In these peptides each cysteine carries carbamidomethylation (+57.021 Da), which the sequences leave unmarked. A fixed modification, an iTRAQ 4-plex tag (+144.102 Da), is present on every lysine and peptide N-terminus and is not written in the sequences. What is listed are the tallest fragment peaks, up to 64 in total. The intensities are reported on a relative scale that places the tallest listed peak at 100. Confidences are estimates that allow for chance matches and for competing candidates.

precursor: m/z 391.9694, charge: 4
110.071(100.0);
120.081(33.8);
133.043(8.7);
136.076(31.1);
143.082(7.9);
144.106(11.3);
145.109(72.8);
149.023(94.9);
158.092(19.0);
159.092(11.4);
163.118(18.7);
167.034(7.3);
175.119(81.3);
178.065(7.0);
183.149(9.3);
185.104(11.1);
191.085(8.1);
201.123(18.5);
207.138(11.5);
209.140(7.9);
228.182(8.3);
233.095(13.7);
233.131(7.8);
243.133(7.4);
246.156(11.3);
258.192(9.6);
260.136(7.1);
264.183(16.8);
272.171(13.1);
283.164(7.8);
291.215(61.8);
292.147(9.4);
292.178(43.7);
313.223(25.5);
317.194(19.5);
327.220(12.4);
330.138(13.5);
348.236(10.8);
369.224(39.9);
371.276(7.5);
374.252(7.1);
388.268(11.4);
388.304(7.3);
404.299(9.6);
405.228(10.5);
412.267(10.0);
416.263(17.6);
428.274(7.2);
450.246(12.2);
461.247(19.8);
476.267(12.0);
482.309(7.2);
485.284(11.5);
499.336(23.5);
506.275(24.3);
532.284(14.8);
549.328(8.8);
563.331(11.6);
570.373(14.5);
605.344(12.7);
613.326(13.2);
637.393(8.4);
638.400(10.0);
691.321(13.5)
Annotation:
y1	175.12
y4	506.28
y5	605.34
b1	292.15
b2	405.23
b3	476.27
b4	613.33
y1-NH3	158.09
b3-CH4SO	412.27
b4-CH4SO	549.33
imm H	110.07
intact tag	145.11
Peptide: M[Oxidation]LAHPLHVISMR
Estimated probability: 0.99
Modified residues: oxidation on M1 | Monoisotopic mass: 1563.8500 Da | Mass error: -0.9 ppm | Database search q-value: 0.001 | Protein: Mitochondrial carrier homolog 1 (Mtch1, Q791T5) | Position in protein: 210-221 | Order not fixed by the main ion series: P5-H7, I9-M11

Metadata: Organism(s): Mus musculus. Experimental condition: material: sperm; itraq mix: Cmtm4 knockout and wild type. The peptides result from digestion with trypsin. The peptides were measured on Q Exactive.